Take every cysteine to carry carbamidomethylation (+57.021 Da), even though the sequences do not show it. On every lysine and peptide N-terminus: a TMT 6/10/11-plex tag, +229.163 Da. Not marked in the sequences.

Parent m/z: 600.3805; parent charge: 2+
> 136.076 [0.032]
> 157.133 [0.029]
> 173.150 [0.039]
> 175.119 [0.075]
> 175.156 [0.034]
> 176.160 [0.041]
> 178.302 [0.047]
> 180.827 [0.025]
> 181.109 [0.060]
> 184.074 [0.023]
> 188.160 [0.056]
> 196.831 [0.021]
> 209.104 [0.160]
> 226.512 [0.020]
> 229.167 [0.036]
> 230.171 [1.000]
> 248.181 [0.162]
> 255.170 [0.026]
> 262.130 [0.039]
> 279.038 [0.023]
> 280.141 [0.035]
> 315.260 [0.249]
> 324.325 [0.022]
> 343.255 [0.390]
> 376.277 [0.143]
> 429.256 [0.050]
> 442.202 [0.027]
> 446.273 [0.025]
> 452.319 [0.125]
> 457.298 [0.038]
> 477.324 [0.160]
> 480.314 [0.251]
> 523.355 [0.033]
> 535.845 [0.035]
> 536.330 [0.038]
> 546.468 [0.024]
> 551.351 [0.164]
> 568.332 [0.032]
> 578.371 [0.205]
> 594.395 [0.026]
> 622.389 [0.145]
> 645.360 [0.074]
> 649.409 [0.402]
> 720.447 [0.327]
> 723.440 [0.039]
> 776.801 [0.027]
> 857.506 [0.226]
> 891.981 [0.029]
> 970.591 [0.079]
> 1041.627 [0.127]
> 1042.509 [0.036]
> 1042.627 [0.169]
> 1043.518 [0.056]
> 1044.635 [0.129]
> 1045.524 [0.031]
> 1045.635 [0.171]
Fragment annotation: 376.277 is y1 +K; 477.324 is y2 +T; 578.371 is y3 +T; 649.409 is y4 +A; 720.447 is y5 +A; 857.506 is y6 +H; 429.256 is y6^2; 343.255 is b1 +L; 480.314 is b2 +H; 551.351 is b3 +A; 622.389 is b4 +A; 723.440 is b5 +T; 315.260 is a1; 452.319 is a2; 523.355 is a3; 594.395 is a4; 181.109 is int. HA-CO; 209.104 is int. HA; 280.141 is int. HAA; 230.171 is whole tag
Sequence: LHAATTK
Probability: 99%
Formula: C48[13C]8H96N12[15N]2O14
Calculated mass: 1198.7440 Da
Error: +2.1 ppm
Share of listed intensity explained: 69%
Backbone bonds with an ion: 6 of 6
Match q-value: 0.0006
Protein: V-type proton ATPase subunit C 1 (Atp6v1c1, Q9Z1G3)
Location: 22-28
Species: Mus musculus
Neutral mass: 1198.746 Da
Residues the ladder does not order: none

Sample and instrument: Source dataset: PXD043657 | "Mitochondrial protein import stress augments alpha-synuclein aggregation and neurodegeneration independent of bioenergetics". The specimen is from Mus musculus. The sample: material: spinal cord, Triton X-100 insoluble fraction; extract: 0.5% Triton X-100 insoluble fraction. Proteolysis: trypsin. Mass spectrometer: Orbitrap Fusion Lumos.